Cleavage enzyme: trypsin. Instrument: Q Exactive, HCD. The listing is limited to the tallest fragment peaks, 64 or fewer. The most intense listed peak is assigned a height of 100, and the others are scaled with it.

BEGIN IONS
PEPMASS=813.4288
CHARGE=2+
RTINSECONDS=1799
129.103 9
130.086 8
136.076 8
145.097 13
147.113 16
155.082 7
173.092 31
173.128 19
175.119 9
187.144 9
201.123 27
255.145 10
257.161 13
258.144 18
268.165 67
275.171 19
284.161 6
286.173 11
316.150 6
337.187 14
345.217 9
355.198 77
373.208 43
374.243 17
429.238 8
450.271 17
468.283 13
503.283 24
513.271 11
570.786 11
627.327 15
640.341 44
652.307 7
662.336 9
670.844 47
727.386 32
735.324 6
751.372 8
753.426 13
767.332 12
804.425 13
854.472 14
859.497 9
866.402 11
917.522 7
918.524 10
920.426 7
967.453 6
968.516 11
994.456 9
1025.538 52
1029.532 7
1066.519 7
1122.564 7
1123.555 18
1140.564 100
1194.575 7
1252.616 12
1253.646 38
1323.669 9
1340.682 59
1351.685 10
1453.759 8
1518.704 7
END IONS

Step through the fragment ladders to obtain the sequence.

Precursor (2+) at m/z 813.4288: neutral mass 1624.843 Da.

The y ions, taken from the C-terminus, build up from water plus a proton (19.018):
y1 147.113: +128.095 = K
y2 275.171: +128.058 = Q
y3 374.243: +99.072 = V
y4 503.283: +129.040 = E
y5 640.341: +137.058 = H
y6 753.426: +113.085 = L/I
y7 854.472: +101.046 = T
y8 968.516: +114.044 = N
y9 1025.538: +57.022 = G
y10 1140.564: +115.026 = D
y11 1253.646: +113.082 = L/I
y12 1340.682: +87.036 = S
y13 1453.759: +113.077 = L/I
From: last y ion; to: whole peptide (MH+); difference: 172.09 = possibly A + T

The b ions, taken from the N-terminus, build up from a proton (1.007):
b2 173.092: +172.085 = possibly A + T
b3 286.173: +113.081 = L/I
b4 373.208: +87.035 = S
b? 1252.616: +879.408 = an unread stretch
b? 1351.685: +99.069 = V
Subtract the last b ion from the whole peptide (MH+, less water): 256.15 = possibly K + Q

What the steps support is [172.085 Da]LSLDGNTLHEVQK; they leave the rest open. L is written for L/I.

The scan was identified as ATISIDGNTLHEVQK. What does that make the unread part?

172.085: AT, 172.085 by calculation
The peptide's calculated mass is 1624.842 Da.

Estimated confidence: 99%
Peak assignments: y(10) 1140.564; b(4)-H2O 355.198; b(3)-H2O 268.165; y(12) 1340.682; y(9) 1025.538; y(12)++ 670.844; y(5) 640.341; b(4) 373.208; y(11) 1253.646; y(13)++ 727.386; b(2) 173.092; internal IS 201.123; y(4) 503.283; internal IS-CO 173.128; y(2) 275.171; y(2)-NH3 258.144; y(3) 374.243; y(1) 147.113; y(11)++ 627.327; y(7) 854.472; b(5)-H2O 468.283; y(6) 753.426; y(2)-H2O 257.161; prec-H2O++ 804.425; a(2) 145.097; b(12) 1252.616; y(9)++ 513.271; y(8) 968.516; y(10)++ 570.786; b(3) 286.173; b(13) 1351.685; y(1)-H2O 129.103; y(12)-NH3++ 662.336; y(1)-NH3 130.086; y(13) 1453.759; y(10)-H2O 1122.564; b(2)-H2O 155.082; internal SID 316.150